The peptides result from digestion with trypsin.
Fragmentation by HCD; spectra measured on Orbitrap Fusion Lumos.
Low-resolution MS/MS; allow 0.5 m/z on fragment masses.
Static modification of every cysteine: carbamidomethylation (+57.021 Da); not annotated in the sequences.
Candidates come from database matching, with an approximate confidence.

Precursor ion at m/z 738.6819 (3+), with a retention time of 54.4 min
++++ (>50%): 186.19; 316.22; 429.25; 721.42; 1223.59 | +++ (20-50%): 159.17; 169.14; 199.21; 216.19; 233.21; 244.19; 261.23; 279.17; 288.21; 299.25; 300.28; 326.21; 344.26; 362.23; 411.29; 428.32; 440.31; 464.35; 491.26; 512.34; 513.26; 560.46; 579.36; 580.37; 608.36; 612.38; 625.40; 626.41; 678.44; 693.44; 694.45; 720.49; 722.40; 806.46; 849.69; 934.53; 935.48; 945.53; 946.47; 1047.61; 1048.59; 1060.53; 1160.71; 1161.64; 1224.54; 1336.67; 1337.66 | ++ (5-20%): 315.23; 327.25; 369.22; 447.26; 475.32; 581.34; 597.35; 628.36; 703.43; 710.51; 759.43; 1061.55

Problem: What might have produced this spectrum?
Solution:
* GQLFAPTYIYDGEFNEHGR	99%

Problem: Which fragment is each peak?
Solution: b2-NH3 (169.14); b2 (186.19); b3 (299.25); y3 (369.22); b4-H2O (428.32); b4-NH3 (429.25); b6-NH3 (597.35); y5 (612.38); y6 (759.43); y14²⁺ (849.69); y8 (945.53); y8+i (946.47); y9 (1060.53); y9+i (1061.55); y10 (1223.59); y10+i (1224.54); y11 (1336.67); y11+i (1337.66)

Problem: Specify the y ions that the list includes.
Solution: y3, y5, y6, y8, y9, y10, y11 and y14.